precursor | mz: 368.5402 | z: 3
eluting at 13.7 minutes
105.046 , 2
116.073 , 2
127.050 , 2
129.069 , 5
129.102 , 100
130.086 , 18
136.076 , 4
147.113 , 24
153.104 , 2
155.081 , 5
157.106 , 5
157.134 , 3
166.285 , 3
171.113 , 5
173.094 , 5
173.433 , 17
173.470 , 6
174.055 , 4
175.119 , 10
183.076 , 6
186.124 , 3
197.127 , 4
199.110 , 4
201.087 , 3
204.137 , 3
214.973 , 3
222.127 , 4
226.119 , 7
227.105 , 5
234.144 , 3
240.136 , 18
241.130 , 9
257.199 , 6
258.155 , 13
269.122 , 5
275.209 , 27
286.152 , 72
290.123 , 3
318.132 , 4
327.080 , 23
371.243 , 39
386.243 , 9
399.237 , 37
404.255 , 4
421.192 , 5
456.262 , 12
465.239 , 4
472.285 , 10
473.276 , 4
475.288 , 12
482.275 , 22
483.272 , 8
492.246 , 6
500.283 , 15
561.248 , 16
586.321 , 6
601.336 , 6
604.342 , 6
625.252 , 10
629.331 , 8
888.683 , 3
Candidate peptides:
- RELTEAEKK [99%]
Elemental formula: C46H82N14O17
Explained intensity: 65%
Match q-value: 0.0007
From protein: MORN repeat protein (HMPREF0397_2085, D5RFV0)
Position in protein: 170-178
Protein's organism: Fusobacterium nucleatum
Peak identities: 129.10 = y1-H2O; 130.09 = y1-NH3; 147.11 = y1; 173.09 = internal-EA-CO; 183.08 = internal-EA-H2O; 201.09 = internal-EA; 257.20 = y2-H2O; 258.16 = a2; 269.12 = b2-NH3; 275.21 = y2; 286.15 = b2; 371.24 = a3; 386.24 = y3-H2O; 399.24 = b3; 404.26 = y3; 475.29 = y4; 482.28 = b4-H2O; 500.28 = b4; 586.32 = y5-H2O; 601.34 = a5; 604.34 = y5; 629.33 = b5

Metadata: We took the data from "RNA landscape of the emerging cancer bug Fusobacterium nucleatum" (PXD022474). The sample originates from Fusobacterium nucleatum subsp. nucleatum ATCC 23726. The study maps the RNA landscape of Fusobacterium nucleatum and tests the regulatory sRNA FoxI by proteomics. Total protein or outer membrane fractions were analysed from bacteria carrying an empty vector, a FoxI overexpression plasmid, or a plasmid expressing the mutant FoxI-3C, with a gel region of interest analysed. Experimental condition: strain: ATCC 23726. Proteolytic enzyme: trypsin. Spectra from Orbitrap Fusion, fragmentation method HCD.